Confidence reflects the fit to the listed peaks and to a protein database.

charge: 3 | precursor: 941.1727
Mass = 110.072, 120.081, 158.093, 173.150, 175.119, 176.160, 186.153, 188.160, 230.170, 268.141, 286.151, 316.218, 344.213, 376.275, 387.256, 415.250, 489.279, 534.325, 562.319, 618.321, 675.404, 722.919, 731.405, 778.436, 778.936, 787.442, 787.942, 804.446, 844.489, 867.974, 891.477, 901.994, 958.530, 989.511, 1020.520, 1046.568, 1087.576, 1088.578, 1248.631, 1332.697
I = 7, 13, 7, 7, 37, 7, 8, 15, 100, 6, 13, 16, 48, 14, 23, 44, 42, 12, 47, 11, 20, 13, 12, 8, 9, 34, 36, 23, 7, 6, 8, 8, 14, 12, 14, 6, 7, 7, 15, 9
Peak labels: y1 at 175.12 | y4 at 489.28 | y5 at 618.32 | y6 at 731.41 | y7 at 844.49 | y8 at 958.53 | y9 at 1087.58 | y10²⁺ at 722.92 | y11²⁺ at 787.44 | b1 at 344.21 | b2 at 415.25 | b3 at 562.32 | b4 at 675.40 | b5 at 804.45 | b6 at 891.48 | b7 at 1020.52 | b9 at 1248.63 | b11²⁺ at 867.97 | b13²⁺ at 989.51 | y1-NH3 at 158.09 | y2-NH3 at 286.15 | y11-H2O²⁺ at 778.44 | y11-NH3²⁺ at 778.94 | a1 at 316.22 | a2 at 387.26 | a3 at 534.33 | imm(F) at 120.08 | whole tag at 230.17 | y11²⁺ M+1 at 787.94 | y9 M+1 at 1088.58
Peptide call: (+229.16)-NAFLESELDEK(+229.16)ENLLESVQR (99%)
PTMs: a TMT 6/10/11-plex tag on the N-terminus and a TMT 6/10/11-plex tag on K11
Theoretical neutral mass: 2820.4911 Da
Share of listed intensity explained: 88%
Bonds covered: 16 of 19
Species: Mus musculus
Order not shown by the fragments: L8-D9, S17-Q19

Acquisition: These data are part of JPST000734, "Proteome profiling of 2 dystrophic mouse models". This one is from Mus musculus. Experimental condition: strain: C57BL/6 background; material: tibialis anterior muscle; health: mixed: healthy and Duchenne muscular dystrophy models; time: 80 weeks of age; multiplexed genotypes: wild type, mdx, mdx52 (3 mice each); fraction: IEF fraction 31. The sample was digested using trypsin. MS instrument: Q Exactive | fragmentation: HCD.